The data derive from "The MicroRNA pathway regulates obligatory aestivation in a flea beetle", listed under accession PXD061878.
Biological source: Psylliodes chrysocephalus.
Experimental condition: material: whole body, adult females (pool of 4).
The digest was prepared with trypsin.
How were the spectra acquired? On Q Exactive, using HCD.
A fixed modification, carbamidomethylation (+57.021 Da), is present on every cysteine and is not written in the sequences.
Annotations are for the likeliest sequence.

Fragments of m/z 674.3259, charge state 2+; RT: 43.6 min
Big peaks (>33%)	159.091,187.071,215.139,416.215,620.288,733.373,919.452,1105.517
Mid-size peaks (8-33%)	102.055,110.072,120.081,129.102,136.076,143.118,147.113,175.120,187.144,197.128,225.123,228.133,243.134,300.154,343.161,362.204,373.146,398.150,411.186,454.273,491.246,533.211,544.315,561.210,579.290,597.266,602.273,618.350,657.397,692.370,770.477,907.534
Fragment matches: y1 147.113, y3 362.204, y4 491.246, y5 620.288, y6 733.373, y7 919.452, y9 1105.517, b2 243.134, b3 300.154, y1-H2O 129.102, y5-H2O 602.273, b2-H2O 225.123, b4-H2O 411.186, b5-H2O 597.266, a2 215.139, int GE 187.071, immonium E 102.055, immonium W 159.091
Peptide matches:
#1 E[Methyl]VGEWIEENTK (prob. 90%)
Elemental formula: C59H90N14O22 | Calculated mass: 1346.6354 Da | Error: +1.4 ppm | Intensity explained: 62% | Source protein: 4-alpha-glucanotransferase (PSYICH_LOCUS3778, A0A9P0G975) | Stretches of unproven order: E1-V2, N9-T10